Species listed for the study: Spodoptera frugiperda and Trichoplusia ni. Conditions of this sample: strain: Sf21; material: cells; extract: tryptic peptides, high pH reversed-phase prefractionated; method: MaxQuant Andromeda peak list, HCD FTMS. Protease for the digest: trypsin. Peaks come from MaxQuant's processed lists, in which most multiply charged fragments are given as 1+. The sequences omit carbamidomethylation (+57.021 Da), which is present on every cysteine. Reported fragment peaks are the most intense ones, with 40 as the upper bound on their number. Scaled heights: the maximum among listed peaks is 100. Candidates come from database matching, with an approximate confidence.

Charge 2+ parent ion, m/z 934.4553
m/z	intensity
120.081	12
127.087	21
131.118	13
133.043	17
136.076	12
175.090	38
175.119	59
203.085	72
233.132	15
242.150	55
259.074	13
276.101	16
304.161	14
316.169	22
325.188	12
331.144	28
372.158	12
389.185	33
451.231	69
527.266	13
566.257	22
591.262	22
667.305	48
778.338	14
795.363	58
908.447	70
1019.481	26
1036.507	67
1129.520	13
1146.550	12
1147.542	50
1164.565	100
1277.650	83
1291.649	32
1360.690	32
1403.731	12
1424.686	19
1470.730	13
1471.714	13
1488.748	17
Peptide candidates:
- AMLQM(+15.99)IQQLQTDFER (almost certain)
Formula: C79H130N22O26S2
Monoisotopic mass: 1866.8968 Da
Mass error: -0.4 ppm
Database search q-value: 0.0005
From protein: Dynamin (LOC118263130, A0A9R0CVM1)
Species: Spodoptera frugiperda
Precursor neutral mass: 1866.896 Da
What each peak is:
120.081	12	F immonium
127.087	21	unassigned
131.118	13	unassigned
133.043	17	unassigned
136.076	12	unassigned
175.090	38	a2
175.119	59	y1
203.085	72	b2
233.132	15	unassigned
242.150	55	internal LQ
259.074	13	unassigned
276.101	16	internal QM(+15.99)
304.161	14	y2
316.169	22	b3
325.188	12	unassigned
331.144	28	unassigned
372.158	12	unassigned
389.185	33	internal LQM(+15.99)
451.231	69	y3
527.266	13	b5-CH4SO
566.257	22	y4
591.262	22	b5
667.305	48	y5
778.338	14	y6-NH3
795.363	58	y6
908.447	70	y7
1019.481	26	y8-NH3
1036.507	67	y8
1129.520	13	unassigned
1146.550	12	y9-H2O
1147.542	50	y9-NH3
1164.565	100	y9
1277.650	83	y10
1291.649	32	unassigned
1360.690	32	y11-CH4SO
1403.731	12	unassigned
1424.686	19	y11
1470.730	13	unassigned
1471.714	13	unassigned
1488.748	17	y12-CH4SO